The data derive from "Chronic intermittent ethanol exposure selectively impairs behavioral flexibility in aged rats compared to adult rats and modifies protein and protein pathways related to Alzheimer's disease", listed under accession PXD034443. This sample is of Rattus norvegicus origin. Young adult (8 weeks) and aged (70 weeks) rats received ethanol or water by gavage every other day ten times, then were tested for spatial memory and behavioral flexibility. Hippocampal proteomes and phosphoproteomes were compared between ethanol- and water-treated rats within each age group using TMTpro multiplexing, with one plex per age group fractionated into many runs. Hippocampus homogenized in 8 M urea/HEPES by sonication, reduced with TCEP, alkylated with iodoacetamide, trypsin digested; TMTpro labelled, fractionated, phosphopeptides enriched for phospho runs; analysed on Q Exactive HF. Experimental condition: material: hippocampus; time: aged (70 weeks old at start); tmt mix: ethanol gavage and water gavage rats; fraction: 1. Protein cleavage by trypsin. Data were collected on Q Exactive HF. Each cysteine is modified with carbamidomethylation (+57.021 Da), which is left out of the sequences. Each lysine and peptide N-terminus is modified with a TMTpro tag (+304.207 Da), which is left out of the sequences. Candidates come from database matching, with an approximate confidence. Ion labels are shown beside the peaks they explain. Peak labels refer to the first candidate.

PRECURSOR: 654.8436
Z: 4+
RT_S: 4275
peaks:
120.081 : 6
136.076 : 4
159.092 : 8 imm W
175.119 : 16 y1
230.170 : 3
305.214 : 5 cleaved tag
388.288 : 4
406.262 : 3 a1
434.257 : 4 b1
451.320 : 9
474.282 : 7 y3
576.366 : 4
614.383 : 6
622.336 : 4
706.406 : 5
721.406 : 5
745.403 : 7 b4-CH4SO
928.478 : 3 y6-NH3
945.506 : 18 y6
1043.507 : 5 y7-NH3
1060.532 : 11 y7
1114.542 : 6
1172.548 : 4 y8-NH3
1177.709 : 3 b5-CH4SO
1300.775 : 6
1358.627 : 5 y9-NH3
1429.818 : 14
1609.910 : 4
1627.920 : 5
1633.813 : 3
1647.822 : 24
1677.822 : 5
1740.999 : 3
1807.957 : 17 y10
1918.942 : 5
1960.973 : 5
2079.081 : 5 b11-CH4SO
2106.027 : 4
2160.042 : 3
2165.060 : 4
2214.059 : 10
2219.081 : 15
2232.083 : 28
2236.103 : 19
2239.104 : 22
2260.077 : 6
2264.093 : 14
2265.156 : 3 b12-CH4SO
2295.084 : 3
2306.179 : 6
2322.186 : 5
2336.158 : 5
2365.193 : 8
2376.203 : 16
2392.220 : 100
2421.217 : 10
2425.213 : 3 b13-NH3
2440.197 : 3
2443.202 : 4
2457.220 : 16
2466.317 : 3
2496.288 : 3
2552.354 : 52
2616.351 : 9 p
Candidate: EM(+15.99)IDKWEDRWEWLR
Confidence: very likely
Not ruled out: none
PTMs: oxidation on M2; Calculated mass: 2615.3452 Da; Backbone bonds with an ion: 6 of 13; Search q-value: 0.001; Source protein: Spectrin beta chain (Sptbn1, A6JQC5); Organism: Rattus norvegicus; Observed mass: 2615.345 Da